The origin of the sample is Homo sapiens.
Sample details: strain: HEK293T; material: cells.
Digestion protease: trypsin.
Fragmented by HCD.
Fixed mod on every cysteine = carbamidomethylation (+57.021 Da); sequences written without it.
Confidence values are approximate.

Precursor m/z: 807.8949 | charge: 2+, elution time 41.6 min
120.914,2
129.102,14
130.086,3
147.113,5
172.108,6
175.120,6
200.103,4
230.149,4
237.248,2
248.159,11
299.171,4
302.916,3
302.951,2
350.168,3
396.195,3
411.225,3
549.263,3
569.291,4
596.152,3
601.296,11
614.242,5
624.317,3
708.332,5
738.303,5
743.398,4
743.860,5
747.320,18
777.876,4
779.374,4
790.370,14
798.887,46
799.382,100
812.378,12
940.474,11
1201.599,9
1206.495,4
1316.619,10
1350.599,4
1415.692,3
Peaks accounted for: 147.113 -> y1+ +K | 248.159 -> y2+ +T | 411.225 -> y3+ +Y | 569.291 -> y5+ +TG | 812.378 -> y7+ +NE | 940.474 -> y8+ +K | 1201.599 -> y10+ +NF | 601.296 -> y10++ | 1316.619 -> y11+ +N(deam) | 1415.692 -> y12+ +V | 708.332 -> y12++ | 743.860 -> y13++ +A | 200.103 -> b2+ +QA | 299.171 -> b3+ +V | 129.102 -> y1-H2O+ | 130.086 -> y1-NH3+ | 230.149 -> y2-H2O+ | 396.195 -> b4-H2O+ | 1350.599 -> b12-NH3+ | 172.108 -> a2+ | 798.887 -> prec-H2O++ | 799.382 -> prec-NH3++
Call: QAVN(deam)NFKNETGYTK
Confidence in the match: near certain, 99%
Alternative assignments: none
Monoisotopic mass: 1613.7686 Da
Precursor error: +4.1 ppm
Backbone bonds with an ion: 10 of 13
Protein match: E3 ubiquitin-protein ligase RBBP6 (RBBP6, Q7Z6E9)
Measured neutral mass: 1613.775 Da
Stretches of unproven order: N5-F6, N8-E9, T10-G11